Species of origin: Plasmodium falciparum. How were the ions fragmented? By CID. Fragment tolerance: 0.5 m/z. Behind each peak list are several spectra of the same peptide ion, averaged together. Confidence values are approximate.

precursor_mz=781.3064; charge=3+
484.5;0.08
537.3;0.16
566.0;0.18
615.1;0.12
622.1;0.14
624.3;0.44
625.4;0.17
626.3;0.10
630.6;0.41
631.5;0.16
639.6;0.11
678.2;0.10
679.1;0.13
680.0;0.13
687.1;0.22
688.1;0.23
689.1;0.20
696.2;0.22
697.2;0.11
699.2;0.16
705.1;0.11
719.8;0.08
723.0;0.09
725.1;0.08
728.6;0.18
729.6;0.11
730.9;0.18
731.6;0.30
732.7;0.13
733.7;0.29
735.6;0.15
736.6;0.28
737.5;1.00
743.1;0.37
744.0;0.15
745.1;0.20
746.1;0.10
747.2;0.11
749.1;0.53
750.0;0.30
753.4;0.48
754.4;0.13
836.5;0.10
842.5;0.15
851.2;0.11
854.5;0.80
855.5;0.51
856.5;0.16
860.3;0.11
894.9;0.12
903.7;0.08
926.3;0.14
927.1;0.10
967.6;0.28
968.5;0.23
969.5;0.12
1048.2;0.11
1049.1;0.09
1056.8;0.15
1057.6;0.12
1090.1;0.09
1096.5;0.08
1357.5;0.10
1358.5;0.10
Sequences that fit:
1. ETTC[Carbamidomethyl]S[Phospho]KESNEELTESC[Carbamidomethyl]ETK - 0.45
2. ETT[Phospho]C[Carbamidomethyl]SKESNEELTESC[Carbamidomethyl]ETK - 0.25
3. ET[Phospho]TC[Carbamidomethyl]SKESNEELTESC[Carbamidomethyl]ETK - 0.15
4. ETTC[Carbamidomethyl]SKES[Phospho]NEELTESC[Carbamidomethyl]ETK - 0.10
Too few site-determining ions to place the modification firmly.
Fragment annotation (first sequence): 484.5 y8 2+, 537.3 y4, 624.3 y5, 625.4 y5 isotope, 639.6 b11-H3PO4 2+, 696.2 b12-H3PO4 2+, 745.1 b12 2+, 749.1 parent-H3PO4 3+, 753.4 y6, 754.4 y6 isotope, 842.5 y14 2+, 854.5 y7, 855.5 y7 isotope, 860.3 b14 2+, 903.7 b15 2+, 926.3 y15 2+, 967.6 y8, 1056.8 y17 2+, 1096.5 y9